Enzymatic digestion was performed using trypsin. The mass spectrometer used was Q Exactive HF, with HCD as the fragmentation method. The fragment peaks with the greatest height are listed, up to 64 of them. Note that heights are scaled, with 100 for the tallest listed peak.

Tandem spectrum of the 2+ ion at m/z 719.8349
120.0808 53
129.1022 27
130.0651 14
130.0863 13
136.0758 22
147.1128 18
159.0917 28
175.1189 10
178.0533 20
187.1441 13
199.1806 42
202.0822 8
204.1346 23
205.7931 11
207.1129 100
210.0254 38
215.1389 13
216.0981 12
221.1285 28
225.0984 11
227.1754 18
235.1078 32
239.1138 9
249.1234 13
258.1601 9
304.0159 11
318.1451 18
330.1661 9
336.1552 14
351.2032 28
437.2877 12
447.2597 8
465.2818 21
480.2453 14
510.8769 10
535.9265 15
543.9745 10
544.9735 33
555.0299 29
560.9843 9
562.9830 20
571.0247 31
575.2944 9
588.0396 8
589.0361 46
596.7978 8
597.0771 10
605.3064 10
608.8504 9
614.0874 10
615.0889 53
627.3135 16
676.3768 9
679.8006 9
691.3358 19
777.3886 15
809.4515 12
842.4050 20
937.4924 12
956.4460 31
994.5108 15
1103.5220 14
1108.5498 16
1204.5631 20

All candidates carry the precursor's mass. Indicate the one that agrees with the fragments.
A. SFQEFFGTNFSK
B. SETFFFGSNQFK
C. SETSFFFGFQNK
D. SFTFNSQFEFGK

Select D (SFTFNSQFEFGK).

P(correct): 99%
Matched peaks:
F immonium 120.08
y1-H2O 129.10
y1-NH3 130.09
y1 147.11
y2 204.13
a2 207.11
b2 235.11
b3-H2O 318.15
b3 336.16
y3 351.20
y4 480.25
y5 627.31
y7 842.41
y8 956.45
y9 1103.52
y10 1204.56